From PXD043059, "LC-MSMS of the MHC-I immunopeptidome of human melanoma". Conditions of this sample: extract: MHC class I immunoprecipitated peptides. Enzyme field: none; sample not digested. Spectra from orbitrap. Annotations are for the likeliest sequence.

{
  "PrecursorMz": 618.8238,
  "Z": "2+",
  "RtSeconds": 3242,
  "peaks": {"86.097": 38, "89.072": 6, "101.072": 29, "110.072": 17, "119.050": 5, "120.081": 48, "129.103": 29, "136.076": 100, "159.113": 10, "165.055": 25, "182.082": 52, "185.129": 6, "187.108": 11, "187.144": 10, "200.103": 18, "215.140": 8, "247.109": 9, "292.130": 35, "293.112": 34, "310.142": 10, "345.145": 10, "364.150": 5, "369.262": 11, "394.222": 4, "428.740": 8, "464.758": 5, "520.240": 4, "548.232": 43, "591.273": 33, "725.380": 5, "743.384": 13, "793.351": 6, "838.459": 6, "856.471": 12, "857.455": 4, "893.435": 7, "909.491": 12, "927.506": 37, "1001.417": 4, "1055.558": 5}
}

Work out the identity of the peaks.
y1 +Y at 182.082, y2 +Q at 310.142, b3 +KQH at 394.222, b6 +TFT at 743.384, b7 +L at 856.471, b7++ at 428.740, b8 +A at 927.506, y2-H2O at 292.130, y2-NH3 at 293.112, y3-NH3 at 364.150, b6-H2O at 725.380, b7-H2O at 838.459, b8-H2O at 909.491, internal-LA at 185.129, internal-TL-CO at 187.144, internal-AQ at 200.103, internal-TL at 215.140, imm L/I at 86.097, imm Q at 101.072, imm H at 110.072, imm F at 120.081, imm Y at 136.076

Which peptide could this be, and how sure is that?
KQHTFTLAQY, 0.99

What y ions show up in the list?
y1 and y2.

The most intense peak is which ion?
The signal at m/z 136.076 is annotated imm Y: the immonium ion of tyrosine.